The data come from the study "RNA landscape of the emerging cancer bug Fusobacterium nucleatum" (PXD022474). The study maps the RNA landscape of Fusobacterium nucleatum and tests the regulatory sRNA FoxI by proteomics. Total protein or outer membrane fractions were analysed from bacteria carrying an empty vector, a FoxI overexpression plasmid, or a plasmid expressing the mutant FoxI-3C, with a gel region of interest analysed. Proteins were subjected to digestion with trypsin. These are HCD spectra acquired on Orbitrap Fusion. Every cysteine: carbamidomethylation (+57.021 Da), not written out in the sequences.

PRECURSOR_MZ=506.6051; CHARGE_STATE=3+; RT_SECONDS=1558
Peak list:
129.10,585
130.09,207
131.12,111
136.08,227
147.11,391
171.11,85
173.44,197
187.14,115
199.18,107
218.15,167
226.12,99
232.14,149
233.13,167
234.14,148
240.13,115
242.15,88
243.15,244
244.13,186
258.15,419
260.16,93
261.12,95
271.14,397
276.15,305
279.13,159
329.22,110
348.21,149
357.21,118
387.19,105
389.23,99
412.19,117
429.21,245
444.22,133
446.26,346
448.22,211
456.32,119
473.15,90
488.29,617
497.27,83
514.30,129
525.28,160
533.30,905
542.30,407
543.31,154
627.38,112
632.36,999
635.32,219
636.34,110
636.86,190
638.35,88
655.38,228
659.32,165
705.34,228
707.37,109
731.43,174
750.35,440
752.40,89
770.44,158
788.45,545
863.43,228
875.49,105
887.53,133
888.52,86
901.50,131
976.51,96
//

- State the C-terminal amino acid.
  Lysine, i.e. K.

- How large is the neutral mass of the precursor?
  (m/z − 1.00728) × 3 = 1516.793 Da.

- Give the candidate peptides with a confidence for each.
  KDNAILLDCNTLK
Confidence: very high

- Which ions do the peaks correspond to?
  {"147.11": "y1", "635.32": "y5", "750.35": "y6", "863.43": "y7", "976.51": "y8", "244.13": "b2", "429.21": "b4", "542.30": "b5", "655.38": "b6", "129.10": "y1-H2O", "130.09": "y1-NH3", "226.12": "b2-H2O", "412.19": "b4-NH3", "638.35": "b6-NH3", "627.38": "a6"}
Likely interfering peptide: KITISTSGVVSGIEK, charge 3, m/z 506.96; its peaks: y2 276.15, y4 446.26, b4 456.32, y5 533.30, y6 632.36, b7 731.43, b8 788.45, y9 875.49, b9 887.53